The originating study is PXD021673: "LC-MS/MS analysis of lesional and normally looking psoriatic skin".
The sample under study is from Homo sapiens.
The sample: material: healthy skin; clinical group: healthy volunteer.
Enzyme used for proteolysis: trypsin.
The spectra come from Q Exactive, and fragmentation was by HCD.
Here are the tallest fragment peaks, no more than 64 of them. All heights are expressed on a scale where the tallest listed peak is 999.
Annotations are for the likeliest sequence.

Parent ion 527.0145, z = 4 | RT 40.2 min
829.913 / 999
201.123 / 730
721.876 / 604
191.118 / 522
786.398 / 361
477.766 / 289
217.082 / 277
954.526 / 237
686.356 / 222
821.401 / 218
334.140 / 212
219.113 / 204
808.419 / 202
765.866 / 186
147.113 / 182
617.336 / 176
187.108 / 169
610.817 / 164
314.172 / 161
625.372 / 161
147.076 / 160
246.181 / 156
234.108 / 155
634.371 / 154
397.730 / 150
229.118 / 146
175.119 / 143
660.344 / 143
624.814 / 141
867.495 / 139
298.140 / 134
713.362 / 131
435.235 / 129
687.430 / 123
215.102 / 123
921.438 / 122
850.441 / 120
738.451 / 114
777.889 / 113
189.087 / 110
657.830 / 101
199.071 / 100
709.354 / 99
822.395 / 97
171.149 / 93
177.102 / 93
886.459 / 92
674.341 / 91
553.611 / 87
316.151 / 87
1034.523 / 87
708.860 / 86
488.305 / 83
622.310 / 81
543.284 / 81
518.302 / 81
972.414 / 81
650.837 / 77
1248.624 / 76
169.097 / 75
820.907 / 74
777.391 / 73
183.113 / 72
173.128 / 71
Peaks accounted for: 147.113 [y1 +K]; 650.837 [y11++]; 686.356 [y12++ +A]; 721.876 [y13++ +A]; 786.398 [y14++ +E]; 829.913 [y15++ +S]; 553.611 [y15+++]; 886.459 [y16++ +L]; 219.113 [b2 +FA]; 334.140 [b3 +D]; 201.123 [y2-NH3]; 713.362 [y13-NH3++]; 777.391 [y14-H2O++]; 777.889 [y14-NH3++]; 820.907 [y15-H2O++]; 821.401 [y15-NH3++]; 191.118 [a2]; 189.087 [internal SE-CO]; 199.071 [internal SE-H2O]; 217.082 [internal SE]; 229.118 [internal DL]; 298.140 [internal DLS-H2O]; 316.151 [internal DLS]
Likeliest peptide: FADLSEAANRN[Deamidated]NDALRQAK
Est. probability: 30%
Could also be: FADLSEAAN[Deamidated]RNNDALRQAK - 25%; FADLSEAANRNN[Deamidated]DALRQAK - 20%; FADLSEAANRNNDALRQ[Deamidated]AK - 15%
The peaks do not settle the modification site.